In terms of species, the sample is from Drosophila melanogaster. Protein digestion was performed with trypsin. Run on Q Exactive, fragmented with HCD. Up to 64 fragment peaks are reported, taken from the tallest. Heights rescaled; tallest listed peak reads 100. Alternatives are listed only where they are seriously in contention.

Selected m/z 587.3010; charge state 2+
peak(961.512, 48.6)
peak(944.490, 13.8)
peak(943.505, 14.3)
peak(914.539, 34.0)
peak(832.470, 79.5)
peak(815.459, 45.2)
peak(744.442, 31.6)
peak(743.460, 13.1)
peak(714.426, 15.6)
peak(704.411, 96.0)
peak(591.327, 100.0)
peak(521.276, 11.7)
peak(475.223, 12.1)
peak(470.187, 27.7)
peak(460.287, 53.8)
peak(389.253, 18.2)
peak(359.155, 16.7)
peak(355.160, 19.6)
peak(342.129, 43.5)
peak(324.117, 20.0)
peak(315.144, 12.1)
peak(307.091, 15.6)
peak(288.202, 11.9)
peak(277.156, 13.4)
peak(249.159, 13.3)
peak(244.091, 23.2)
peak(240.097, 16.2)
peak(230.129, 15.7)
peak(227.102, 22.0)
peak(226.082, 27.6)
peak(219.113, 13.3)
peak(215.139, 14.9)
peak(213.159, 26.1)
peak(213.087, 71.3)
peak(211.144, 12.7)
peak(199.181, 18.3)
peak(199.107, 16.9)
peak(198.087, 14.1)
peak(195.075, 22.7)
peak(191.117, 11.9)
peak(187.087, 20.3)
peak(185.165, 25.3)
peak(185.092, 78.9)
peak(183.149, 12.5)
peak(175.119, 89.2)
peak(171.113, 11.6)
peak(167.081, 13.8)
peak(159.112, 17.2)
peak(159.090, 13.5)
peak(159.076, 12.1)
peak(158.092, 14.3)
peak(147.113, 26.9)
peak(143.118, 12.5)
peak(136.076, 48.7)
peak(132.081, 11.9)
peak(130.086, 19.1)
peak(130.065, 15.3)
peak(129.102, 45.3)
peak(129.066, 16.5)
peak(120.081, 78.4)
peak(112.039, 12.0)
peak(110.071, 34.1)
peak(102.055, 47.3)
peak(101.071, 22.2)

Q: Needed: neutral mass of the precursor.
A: 1172.587 Da [(m/z − 1.00728) × 2].

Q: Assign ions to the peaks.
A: 175.119 -> y1 +R, 288.202 -> y2 +L, 389.253 -> y3 +T, 460.287 -> y4 +A, 591.327 -> y5 +M, 704.411 -> y6 +L, 832.470 -> y7 +Q, 961.512 -> y8 +E, 213.087 -> b2 +DP, 342.129 -> b3 +E, 470.187 -> b4 +Q, 158.092 -> y1-NH3, 943.505 -> y8-H2O, 944.490 -> y8-NH3, 521.276 -> y9-NH3++, 195.075 -> b2-H2O, 324.117 -> b3-H2O, 185.092 -> a2, 199.107 -> internal PE-CO, 215.139 -> internal TL, 227.102 -> internal PE, 355.160 -> internal PEQ, 101.071 -> Imm-Q, 102.055 -> Imm-E

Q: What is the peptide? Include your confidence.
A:
- DPEQLMATLR: 99%

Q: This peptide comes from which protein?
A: DNA-directed RNA polymerase II subunit RPB2 (Polr2B, P08266), residues 580 to 589.

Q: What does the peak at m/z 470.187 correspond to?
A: That peak, m/z 470.187, is b4: the first 4 residues (DPEQ), charge 1+.